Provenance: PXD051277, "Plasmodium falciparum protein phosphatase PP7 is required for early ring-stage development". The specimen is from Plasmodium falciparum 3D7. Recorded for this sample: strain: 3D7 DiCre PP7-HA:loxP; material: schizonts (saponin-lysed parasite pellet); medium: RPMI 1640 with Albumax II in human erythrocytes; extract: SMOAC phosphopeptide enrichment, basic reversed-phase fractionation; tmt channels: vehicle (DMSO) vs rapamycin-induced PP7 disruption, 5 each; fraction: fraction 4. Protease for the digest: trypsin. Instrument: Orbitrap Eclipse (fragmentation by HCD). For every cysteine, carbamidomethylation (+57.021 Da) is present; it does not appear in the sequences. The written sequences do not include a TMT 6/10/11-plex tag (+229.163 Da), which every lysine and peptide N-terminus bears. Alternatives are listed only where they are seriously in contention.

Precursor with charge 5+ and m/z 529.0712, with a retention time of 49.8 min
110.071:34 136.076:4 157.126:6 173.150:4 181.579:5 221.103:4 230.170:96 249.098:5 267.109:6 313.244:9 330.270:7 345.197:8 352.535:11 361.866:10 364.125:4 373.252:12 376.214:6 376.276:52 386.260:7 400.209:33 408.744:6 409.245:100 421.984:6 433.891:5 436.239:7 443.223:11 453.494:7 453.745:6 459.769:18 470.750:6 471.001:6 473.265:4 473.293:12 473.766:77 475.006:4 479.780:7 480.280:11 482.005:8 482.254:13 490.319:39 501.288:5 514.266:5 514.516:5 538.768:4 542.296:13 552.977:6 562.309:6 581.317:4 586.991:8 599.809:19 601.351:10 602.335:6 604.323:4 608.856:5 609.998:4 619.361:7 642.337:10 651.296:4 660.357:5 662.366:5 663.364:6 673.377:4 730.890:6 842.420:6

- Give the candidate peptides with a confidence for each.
  DKDEHDEKGS(+79.97)NENK, very high, 99%

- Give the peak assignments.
  b3 2+ = 409.245 | cleaved tag = 230.170 | b4 2+ = 473.766 | y1 = 376.276 | y2 = 490.319 | imm H = 110.071 | b6 3+ = 400.209 | b6 2+ = 599.809 | b5 2+ = 542.296 | y2-NH3 = 473.293 | b7 3+ = 443.223 | b5 3+ = 361.866 | y3-H2O = 601.351 | b1 = 345.197 | y3 = 619.361 | y9-H3PO4 2+ = 730.890 | b8 3+ = 562.309 | int(EH) = 267.109 | y3-NH3 = 602.335 | int(EH-H2O) = 249.098 | y7-H3PO4 2+ = 608.856 | y8-H3PO4 2+ = 673.377 | b9 3+ = 581.317

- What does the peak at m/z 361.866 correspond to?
  mz=361.866; ion=b5 3+; description=the first 5 residues (DKDEH), charge 3+

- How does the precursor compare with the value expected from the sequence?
  The error is -0.3 ppm relative to the theoretical m/z of 529.0714.